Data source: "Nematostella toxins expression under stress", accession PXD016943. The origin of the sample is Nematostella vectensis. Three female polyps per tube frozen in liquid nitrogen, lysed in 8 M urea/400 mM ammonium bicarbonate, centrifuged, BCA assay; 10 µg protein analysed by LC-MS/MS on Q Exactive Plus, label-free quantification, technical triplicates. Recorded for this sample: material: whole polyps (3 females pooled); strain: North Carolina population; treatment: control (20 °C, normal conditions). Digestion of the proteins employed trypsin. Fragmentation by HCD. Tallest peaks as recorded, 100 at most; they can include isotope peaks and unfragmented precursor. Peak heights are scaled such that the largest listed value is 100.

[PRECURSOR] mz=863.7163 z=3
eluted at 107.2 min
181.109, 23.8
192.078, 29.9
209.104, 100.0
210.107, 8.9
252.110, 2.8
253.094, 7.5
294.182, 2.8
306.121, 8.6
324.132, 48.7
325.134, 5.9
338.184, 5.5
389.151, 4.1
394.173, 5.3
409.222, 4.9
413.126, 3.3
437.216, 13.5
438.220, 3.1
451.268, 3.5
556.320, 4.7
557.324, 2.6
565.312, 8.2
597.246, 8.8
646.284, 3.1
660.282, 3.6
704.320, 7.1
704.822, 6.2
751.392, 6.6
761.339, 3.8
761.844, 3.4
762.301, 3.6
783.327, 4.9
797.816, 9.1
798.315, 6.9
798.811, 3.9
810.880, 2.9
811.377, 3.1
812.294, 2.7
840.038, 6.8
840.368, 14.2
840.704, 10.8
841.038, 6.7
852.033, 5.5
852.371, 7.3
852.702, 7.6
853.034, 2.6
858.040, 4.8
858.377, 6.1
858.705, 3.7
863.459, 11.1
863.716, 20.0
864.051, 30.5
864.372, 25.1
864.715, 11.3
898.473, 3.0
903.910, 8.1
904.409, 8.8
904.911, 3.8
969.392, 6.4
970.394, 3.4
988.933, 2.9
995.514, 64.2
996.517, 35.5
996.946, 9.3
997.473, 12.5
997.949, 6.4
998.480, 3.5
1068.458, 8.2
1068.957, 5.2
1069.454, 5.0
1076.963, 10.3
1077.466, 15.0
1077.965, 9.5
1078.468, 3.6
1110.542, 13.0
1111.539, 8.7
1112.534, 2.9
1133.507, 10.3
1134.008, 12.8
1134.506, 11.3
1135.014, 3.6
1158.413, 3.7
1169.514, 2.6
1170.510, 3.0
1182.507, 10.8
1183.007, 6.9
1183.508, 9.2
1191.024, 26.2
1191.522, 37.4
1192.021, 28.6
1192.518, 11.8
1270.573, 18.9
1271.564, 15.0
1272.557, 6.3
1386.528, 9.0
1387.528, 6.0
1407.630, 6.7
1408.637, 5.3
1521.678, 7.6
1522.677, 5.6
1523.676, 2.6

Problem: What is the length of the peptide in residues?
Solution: Length: 20 residues.

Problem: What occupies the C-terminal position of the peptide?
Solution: R, arginine.

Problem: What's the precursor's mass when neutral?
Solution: 2588.127 Da, where the mass equals 3 times (m/z − 1.00728).

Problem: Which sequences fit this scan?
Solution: {"AHDLC(+57.02)WGEVNHC(+57.02)DPFWNLYR": "99%"}

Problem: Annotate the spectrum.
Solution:
a2 181.109
b2 209.104
b2 13C 210.107
internal-NH 252.110
internal-HD 253.094
b3-18 306.121
b3 324.132
b3 13C 325.134
y2 338.184
internal-DLC(+57.02) 389.151
a4 409.222
internal-HC(+57.02)D 413.126
b4 437.216
b4 13C 438.220
y3 451.268
y4 565.312
b5 597.246
b11^2+ 660.282
y10^2+ 704.320
y10^2+ 13C 704.822
y5 751.392
y11^2+ 761.339
y11^2+ 13C 761.844
b6 783.327
b13^2+ 797.816
b13^2+ 13C 798.315
b13^2+ 13C2 798.811
y12^2+ 810.880
y12^2+ 13C 811.377
y19^3+ 840.038
y19^3+ 13C 840.368
y19^3+ 13C2 840.704
y19^3+ 13C3 841.038
p-17^3+ 858.040
p-17^3+ 13C 858.377
p-17^3+ 13C2 858.705
p^3+ 863.716
p^3+ 13C 864.051
y14^2+ 903.910
y14^2+ 13C 904.409
y14^2+ 13C2 904.911
b8 969.392
b8 13C 970.394
y7 995.514
y7 13C 996.517
y15^2+ 996.946
b9 1068.458
b9 13C 1069.454
y16^2+ 1076.963
y16^2+ 13C 1077.466
y16^2+ 13C2 1077.965
y16^2+ 13C3 1078.468
y8 1110.542
y8 13C 1111.539
y8 13C2 1112.534
y17^2+ 1133.507
y17^2+ 13C 1134.008
y17^2+ 13C2 1134.506
y17^2+ 13C3 1135.014
b10 1182.507
b10 13C 1183.508
y18^2+ 1191.024
y18^2+ 13C 1191.522
y18^2+ 13C2 1192.021
y18^2+ 13C3 1192.518
y9 1270.573
y10 1407.630
y10 13C 1408.637
y11 1521.678
y11 13C 1522.677
y11 13C2 1523.676